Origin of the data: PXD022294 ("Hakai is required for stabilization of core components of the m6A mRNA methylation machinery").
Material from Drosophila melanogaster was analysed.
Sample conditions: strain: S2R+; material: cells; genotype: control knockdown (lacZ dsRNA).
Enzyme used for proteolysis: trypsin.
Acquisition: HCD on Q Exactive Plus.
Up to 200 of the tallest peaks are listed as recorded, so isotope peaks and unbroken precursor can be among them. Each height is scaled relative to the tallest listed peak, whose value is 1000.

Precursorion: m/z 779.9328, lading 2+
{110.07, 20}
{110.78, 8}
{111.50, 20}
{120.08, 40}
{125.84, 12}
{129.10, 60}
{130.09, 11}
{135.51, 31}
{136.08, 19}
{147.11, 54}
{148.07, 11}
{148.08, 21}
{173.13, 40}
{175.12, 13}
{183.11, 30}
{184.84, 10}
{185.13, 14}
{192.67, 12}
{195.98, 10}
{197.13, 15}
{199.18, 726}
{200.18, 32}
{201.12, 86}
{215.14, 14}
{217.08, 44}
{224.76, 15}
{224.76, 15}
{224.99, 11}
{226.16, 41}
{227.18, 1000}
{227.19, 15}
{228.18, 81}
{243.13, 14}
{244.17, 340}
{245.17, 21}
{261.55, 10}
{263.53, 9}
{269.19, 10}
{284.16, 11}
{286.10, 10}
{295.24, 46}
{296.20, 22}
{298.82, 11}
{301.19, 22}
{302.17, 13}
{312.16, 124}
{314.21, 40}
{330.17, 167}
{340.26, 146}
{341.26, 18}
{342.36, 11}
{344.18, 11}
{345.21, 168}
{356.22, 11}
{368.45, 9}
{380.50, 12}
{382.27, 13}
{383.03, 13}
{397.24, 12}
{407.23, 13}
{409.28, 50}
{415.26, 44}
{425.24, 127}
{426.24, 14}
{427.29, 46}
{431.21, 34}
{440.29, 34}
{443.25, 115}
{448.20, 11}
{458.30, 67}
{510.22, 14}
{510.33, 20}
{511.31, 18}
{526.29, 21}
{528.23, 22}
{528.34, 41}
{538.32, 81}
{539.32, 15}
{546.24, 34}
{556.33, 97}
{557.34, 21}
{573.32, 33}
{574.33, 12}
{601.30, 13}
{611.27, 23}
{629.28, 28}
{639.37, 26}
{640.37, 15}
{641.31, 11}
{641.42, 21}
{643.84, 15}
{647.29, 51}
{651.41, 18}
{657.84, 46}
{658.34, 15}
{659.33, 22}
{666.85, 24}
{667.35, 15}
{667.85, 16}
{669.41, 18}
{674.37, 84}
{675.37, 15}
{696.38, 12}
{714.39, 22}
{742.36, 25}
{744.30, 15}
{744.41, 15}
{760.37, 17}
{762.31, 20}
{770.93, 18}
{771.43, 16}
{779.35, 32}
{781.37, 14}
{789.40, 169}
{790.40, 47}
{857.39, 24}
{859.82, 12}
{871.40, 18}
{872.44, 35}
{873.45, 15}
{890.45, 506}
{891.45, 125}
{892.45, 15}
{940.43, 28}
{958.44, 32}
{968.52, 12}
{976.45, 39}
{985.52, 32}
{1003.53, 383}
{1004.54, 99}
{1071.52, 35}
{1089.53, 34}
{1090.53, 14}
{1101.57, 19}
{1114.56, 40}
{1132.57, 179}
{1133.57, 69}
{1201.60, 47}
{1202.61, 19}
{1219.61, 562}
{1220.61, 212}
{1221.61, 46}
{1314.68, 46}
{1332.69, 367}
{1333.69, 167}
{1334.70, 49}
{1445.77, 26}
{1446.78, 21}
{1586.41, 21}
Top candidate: ILLSELTDTDLTPK - high
Monoisotopic mass: 1557.8502 Da
Error: +0.6 ppm
Matched intensity: 84%
Bond coverage: 13 of 13
Neutral mass: 1557.851 Da
Fragment matches: 129.10 = y1-18, 130.09 = y1-17, 147.11 = y1, 173.13 = internal LS-28, 183.11 = internal LS-18, 197.13 = internal LT-18, 199.18 = a2, 200.18 = a2 13C, 201.12 = internal LS, 215.14 = internal LT, 217.08 = internal SE, 226.16 = y2-18, 227.18 = b2, 228.18 = b2 13C, 243.13 = internal EL, 244.17 = y2, 245.17 = y2 13C, 296.20 = internal LLS-18, 312.16 = internal LSE-18, 314.21 = internal LLS, 330.17 = internal LSE, 340.26 = b3, 341.26 = b3 13C, 344.18 = internal ELT, 345.21 = y3, 409.28 = b4-18, 427.29 = b4, 431.21 = internal SELT, 440.29 = y4-18, 443.25 = internal LLSE, 458.30 = y4, 528.34 = a5, 538.32 = b5-18, 539.32 = b5-18 13C, 556.33 = b5, 557.34 = b5 13C, 573.32 = y5, 574.33 = y5 13C, 601.30 = y11-18^2, 641.42 = a6, 651.41 = b6-18, 657.84 = y12-18^2, 658.34 = y12-18^2 13C, 666.85 = y12^2, 667.35 = y12^2 13C, 667.85 = y12^2 13C2, 669.41 = b6, 674.37 = y6, 675.37 = y6 13C, 714.39 = y13-18^2, 770.93 = precursor-18^2, 771.43 = precursor-18^2 13C, 789.40 = y7, 790.40 = y7 13C, 872.44 = y8-18, 873.45 = y8-18 13C, 890.45 = y8, 891.45 = y8 13C, 892.45 = y8 13C2, 985.52 = y9-18, 1003.53 = y9, 1004.54 = y9 13C, 1101.57 = b10, 1114.56 = y10-18, 1132.57 = y10, 1133.57 = y10 13C, 1201.60 = y11-18, 1202.61 = y11-18 13C, 1219.61 = y11, 1220.61 = y11 13C, 1221.61 = y11 13C2, 1314.68 = y12-18, 1332.69 = y12, 1333.69 = y12 13C, 1334.70 = y12 13C2, 1445.77 = y13, 1446.78 = y13 13C